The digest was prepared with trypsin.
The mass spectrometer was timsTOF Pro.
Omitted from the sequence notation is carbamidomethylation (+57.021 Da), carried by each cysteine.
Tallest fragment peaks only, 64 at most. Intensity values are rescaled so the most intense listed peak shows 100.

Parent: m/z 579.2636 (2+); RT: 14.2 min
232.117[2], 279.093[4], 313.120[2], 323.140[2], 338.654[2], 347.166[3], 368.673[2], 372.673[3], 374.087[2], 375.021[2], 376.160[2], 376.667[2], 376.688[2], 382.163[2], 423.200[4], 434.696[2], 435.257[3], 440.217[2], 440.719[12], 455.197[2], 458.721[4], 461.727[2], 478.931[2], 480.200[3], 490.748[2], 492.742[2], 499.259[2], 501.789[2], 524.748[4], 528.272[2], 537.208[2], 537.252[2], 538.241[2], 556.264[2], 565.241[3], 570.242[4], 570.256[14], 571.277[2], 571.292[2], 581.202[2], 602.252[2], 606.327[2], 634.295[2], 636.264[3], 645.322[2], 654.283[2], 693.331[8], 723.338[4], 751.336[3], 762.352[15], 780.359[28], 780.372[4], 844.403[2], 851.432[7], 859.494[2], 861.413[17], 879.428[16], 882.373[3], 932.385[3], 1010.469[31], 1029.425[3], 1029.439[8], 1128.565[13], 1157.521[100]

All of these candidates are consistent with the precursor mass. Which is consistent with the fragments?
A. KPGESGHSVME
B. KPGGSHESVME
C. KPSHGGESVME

Best fit: A

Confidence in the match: confident, 99%
Peak assignments: y5 at 602.25 | y9 at 932.39 | y10 at 1029.43 | b5 at 499.26 | b6 at 556.26 | b7 at 693.33 | b7++ at 347.17 | b8 at 780.36 | b9 at 879.43 | b9++ at 440.22 | b10 at 1010.47 | b7-NH3++ at 338.65 | b8-H2O at 762.35 | b8-NH3++ at 382.16 | b9-H2O at 861.41 | a6 at 528.27 | a9 at 851.43 | parent-H2O++ at 570.26 | parent at 1157.52